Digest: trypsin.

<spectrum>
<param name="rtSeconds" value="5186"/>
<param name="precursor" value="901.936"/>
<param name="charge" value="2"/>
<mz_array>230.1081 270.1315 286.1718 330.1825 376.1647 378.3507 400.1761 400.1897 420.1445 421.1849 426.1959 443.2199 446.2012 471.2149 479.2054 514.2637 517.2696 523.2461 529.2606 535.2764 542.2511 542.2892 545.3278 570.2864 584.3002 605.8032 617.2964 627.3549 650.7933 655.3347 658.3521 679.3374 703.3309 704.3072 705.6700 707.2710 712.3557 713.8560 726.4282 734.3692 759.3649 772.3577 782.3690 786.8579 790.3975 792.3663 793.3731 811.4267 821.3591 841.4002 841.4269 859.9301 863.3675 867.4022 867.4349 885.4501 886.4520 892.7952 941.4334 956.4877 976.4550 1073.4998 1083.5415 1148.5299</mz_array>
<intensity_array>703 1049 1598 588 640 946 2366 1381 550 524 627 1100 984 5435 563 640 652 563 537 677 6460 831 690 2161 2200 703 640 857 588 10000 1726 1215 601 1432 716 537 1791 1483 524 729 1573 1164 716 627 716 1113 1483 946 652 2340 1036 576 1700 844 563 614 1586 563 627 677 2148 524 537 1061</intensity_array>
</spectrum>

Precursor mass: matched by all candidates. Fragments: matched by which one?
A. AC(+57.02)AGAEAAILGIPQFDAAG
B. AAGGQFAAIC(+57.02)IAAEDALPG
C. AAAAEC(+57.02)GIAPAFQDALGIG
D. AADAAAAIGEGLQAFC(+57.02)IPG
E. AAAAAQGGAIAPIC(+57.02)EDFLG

D - AADAAAAIGEGLQAFC(+57.02)IPG. Counting the matched b and y ions gives 0 for A, 1 for B, 0 for C, 10 for D and 0 for E.

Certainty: 0.99
Annotation: 230.1081 a3, 286.1718 y3, 400.1761 b5, 421.1849 int. FC(+57.02)I, 443.2199 a6, 446.2012 y4, 471.2149 b6, 542.2511 b7, 655.3347 b8, 712.3557 b9, 792.3663 y7, 841.4002 b10, 1073.4998 y10-18, 1148.5299 y11